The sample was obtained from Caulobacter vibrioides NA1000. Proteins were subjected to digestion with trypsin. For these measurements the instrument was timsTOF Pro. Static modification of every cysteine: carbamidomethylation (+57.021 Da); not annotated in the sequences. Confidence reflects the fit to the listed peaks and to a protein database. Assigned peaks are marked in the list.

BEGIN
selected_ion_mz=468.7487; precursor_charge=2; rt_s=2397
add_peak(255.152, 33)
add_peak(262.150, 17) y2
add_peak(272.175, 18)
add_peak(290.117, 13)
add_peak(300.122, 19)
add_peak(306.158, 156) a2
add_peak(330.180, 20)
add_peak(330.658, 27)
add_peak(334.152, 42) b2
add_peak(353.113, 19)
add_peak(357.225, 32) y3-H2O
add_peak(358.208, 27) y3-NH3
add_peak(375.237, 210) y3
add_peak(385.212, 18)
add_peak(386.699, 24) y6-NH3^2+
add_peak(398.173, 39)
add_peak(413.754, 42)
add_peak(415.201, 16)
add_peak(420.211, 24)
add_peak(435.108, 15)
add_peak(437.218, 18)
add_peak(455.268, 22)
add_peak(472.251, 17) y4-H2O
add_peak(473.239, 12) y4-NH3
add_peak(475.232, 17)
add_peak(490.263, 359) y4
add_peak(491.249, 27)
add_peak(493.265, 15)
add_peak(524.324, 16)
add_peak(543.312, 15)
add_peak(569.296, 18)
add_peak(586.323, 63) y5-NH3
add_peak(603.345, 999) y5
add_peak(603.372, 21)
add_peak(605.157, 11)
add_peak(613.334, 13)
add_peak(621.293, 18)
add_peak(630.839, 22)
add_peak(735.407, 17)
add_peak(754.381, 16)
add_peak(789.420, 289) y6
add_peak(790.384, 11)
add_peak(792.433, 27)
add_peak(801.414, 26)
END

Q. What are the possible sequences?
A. FWLDISR
Posterior probability: 99%